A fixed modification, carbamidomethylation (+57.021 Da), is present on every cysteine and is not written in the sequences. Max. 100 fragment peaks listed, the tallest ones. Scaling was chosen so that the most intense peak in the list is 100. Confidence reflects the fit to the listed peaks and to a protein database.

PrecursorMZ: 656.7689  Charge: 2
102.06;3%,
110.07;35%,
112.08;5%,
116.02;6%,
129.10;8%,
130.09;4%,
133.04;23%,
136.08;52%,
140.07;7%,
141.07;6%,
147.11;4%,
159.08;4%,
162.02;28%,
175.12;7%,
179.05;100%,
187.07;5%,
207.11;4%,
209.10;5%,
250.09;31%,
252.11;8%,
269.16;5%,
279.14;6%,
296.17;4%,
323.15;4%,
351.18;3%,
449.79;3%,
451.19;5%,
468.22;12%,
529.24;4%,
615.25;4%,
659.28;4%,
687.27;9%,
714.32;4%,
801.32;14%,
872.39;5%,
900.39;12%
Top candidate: ADYEAHNVYAC, 0.99
Elemental formula: C56H77N15O20S
Calculated mass: 1311.5190 Da
Bond coverage: 6 of 10
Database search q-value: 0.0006
Precursor neutral mass: 1311.523 Da
Cleavage: one end was not made by the enzyme
Order not shown by the fragments: A1-D2, Y3-H6
Peak annotations: 102.06 -> Imm-E | 110.07 -> Imm-H | 133.04 -> Imm-C(cam) | 136.08 -> Imm-Y | 159.08 -> a_2 | 179.05 -> y_1 | 187.07 -> b_2 | 209.10 -> int AH | 250.09 -> y_2 | 252.11 -> int HN | 323.15 -> int AHN | 351.18 -> int HNV | 659.28 -> a_6 | 687.27 -> b_6 | 801.32 -> b_7 | 872.39 -> a_8 | 900.39 -> b_8

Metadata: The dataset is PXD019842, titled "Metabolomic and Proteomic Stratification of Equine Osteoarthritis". This one is from Equus caballus. Recorded for this sample: material: synovial fluid; extract: ProteoMiner depleted. Digestion enzyme: trypsin. Measurements were performed with Q Exactive as the instrument.